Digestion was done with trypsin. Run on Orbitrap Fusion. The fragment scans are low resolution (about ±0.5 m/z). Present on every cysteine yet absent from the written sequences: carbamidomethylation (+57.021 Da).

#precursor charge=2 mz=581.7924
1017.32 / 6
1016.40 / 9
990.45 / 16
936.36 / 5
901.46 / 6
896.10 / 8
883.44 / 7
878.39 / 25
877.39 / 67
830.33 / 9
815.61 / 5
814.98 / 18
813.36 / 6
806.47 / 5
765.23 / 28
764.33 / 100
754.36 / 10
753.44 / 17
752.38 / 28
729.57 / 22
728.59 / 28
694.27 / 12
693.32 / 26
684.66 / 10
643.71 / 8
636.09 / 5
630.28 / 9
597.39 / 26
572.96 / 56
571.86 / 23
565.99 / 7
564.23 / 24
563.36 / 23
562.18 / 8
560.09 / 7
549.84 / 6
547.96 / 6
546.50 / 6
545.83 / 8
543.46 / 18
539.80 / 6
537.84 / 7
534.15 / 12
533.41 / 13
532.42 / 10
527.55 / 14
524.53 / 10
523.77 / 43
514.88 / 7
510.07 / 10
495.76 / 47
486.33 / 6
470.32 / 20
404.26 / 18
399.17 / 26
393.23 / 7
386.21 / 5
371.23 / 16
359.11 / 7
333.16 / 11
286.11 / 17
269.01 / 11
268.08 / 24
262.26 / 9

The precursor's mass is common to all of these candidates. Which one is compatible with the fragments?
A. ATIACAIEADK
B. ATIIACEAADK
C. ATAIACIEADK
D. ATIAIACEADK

Option B. The counts of b and y ions that match are 11 for A, 17 for B, 9 for C and 13 for D.

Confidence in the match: 99%
Marked peaks: 262.26 -> y2, 333.16 -> y3, 404.26 -> y4, 693.32 -> y6, 764.33 -> y7, 877.39 -> y8, 990.45 -> y9, 495.76 -> y9^2, 546.50 -> y10^2, 286.11 -> b3, 399.17 -> b4, 470.32 -> b5, 630.28 -> b6, 830.33 -> b8, 901.46 -> b9, 1016.40 -> b10, 386.21 -> y4-H2O, 268.08 -> b3-H2O, 813.36 -> b8-NH3, 883.44 -> b9-H2O, 371.23 -> a4, 572.96 -> precursor-H2O^2, 694.27 -> y6 isotope, 765.23 -> y7 isotope, 878.39 -> y8 isotope, 1017.32 -> b10 isotope